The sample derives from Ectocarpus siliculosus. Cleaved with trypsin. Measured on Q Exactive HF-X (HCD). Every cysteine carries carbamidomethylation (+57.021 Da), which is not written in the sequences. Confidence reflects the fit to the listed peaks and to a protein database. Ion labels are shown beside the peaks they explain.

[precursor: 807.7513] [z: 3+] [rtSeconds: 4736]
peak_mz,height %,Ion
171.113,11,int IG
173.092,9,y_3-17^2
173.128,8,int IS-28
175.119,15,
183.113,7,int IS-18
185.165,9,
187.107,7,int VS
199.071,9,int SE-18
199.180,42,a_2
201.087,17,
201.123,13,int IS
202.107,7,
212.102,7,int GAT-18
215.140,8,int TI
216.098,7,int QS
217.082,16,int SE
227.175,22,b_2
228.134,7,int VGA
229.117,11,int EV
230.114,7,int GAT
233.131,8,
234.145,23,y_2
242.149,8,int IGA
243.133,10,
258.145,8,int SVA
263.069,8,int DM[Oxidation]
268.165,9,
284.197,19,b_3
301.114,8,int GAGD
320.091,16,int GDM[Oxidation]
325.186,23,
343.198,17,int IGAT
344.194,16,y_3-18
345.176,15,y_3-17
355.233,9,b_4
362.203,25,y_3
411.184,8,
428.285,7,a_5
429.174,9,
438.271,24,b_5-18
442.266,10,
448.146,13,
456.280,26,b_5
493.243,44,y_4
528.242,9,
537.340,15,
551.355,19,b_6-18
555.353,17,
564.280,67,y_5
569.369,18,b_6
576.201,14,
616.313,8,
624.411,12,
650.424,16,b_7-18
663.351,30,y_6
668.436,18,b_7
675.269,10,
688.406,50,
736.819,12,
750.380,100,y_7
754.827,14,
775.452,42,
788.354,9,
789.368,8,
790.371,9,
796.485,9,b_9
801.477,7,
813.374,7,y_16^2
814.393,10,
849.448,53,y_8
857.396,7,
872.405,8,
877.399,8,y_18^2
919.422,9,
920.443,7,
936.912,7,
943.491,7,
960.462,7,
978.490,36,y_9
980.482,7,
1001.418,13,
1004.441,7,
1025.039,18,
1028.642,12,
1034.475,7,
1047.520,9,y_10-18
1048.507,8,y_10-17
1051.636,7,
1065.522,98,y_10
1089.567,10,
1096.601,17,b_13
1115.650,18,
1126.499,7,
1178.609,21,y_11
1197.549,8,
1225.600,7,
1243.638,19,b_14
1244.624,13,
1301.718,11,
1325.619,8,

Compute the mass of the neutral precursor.
Mass (neutral) 2420.232 Da, computed as (m/z − 1.00728) × 3.

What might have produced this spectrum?
IIGATIVGAGAGDM[Oxidation]ISEVSVAMQSK 0.99
Probable second peptide in the scan: EAIDASGGLIPLAM[Oxidation]IK/2 at m/z 807.94, with b_2 201.087 | y_6 688.406 | b_9 814.393 | y_11 1115.650 | y_13 1301.718